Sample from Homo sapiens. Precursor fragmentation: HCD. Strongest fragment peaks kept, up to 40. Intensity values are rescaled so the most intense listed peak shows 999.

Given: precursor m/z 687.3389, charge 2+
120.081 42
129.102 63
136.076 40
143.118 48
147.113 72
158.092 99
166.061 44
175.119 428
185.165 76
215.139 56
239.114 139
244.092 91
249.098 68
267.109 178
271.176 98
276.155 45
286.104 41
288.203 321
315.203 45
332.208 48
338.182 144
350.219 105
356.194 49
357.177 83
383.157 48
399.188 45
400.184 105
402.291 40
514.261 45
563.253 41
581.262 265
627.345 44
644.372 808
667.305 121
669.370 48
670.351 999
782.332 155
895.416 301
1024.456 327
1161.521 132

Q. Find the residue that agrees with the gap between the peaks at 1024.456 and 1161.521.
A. The distance between the peaks is 137.065, which fits the residue mass of histidine (H), 137.059.

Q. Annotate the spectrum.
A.
136.076: Y immonium
158.092: y1-NH3
175.119: y1
185.165: a2
332.208: b3-H2O
338.182: y2
350.219: b3
383.157: y6-NH3^2+
581.262: y9^2+
667.305: y5
782.332: y6
895.416: y7
1024.456: y8
1161.521: y9

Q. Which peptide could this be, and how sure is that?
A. LVHELDEAEYR (very high)

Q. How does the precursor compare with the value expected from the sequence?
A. Referenced to the computed m/z of 687.3384, the error is +0.7 ppm.

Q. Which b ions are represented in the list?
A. b3.

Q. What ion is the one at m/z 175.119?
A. Ion: y1. m/z: 175.119. Corresponds to the last residue (R), charge 1+.

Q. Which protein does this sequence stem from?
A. Proteasome activator complex subunit 1 (PSME1, Q06323), residues 200 to 210.